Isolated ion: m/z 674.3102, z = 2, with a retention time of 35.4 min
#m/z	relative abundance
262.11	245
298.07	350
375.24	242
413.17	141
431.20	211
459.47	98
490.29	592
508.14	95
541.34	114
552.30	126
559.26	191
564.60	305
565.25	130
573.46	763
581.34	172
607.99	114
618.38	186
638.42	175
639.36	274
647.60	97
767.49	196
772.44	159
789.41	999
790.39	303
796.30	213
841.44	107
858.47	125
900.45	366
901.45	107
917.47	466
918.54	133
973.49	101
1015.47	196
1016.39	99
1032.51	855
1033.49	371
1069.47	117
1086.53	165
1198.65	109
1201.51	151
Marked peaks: 262.11 y2 | 375.24 y3 | 490.29 y4 | 618.38 y5 | 789.41 y7 | 917.47 y8 | 459.47 y8^2 | 1032.51 y9 | 573.46 y10^2 | 431.20 b4 | 559.26 b5 | 858.47 b8 | 973.49 b9 | 1086.53 b10 | 1201.51 b11 | 772.44 y7-17 | 900.45 y8-17 | 1015.47 y9-17 | 607.99 y11-18^2 | 298.07 b3-18 | 413.17 b4-18 | 541.34 b5-18 | 841.44 b8-17 | 1069.47 b10-17 | 790.39 y7 M+1 | 901.45 y8-17 M+1 | 918.54 y8 M+1 | 1016.39 y9-17 M+1 | 1033.49 y9 M+1
Peptide candidates:
* DSLDQNGQDLDK (confidence 90%)
Elemental formula: C53H86N16O25 | Precursor mass error: +8.0 ppm | Explained intensity: 81% | Species: Mesomycoplasma hyopneumoniae | Measured neutral mass: 1346.606 Da | Order not fixed by the main ion series: D1-S2, N6-G7

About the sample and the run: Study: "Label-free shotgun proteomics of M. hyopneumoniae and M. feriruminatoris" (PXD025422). Organisms in this study: Mesomycoplasma hyopneumoniae 232 and Mycoplasma feriruminatoris. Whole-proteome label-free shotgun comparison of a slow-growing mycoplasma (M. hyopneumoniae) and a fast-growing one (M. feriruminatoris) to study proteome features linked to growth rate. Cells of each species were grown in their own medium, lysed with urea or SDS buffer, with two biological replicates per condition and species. Washed cell pellets lysed in urea or SDS (FASP) buffer, reduced, alkylated, digested with Lys-C then trypsin, C18 desalted; nanoLC C18 120 min gradient on LTQ-Orbitrap Velos Pro, positive DDA top-20 CID. Conditions of this sample: strain: 232; material: cells; medium: Hayflick medium without glucose with 0.5% sodium pyruvate; time: 48 h growth. Digestion protease: trypsin. The fragmentation method was CID, and the measurements were made on LTQ Orbitrap Velos. Fragment masses are of low resolution, good to about 0.5 m/z.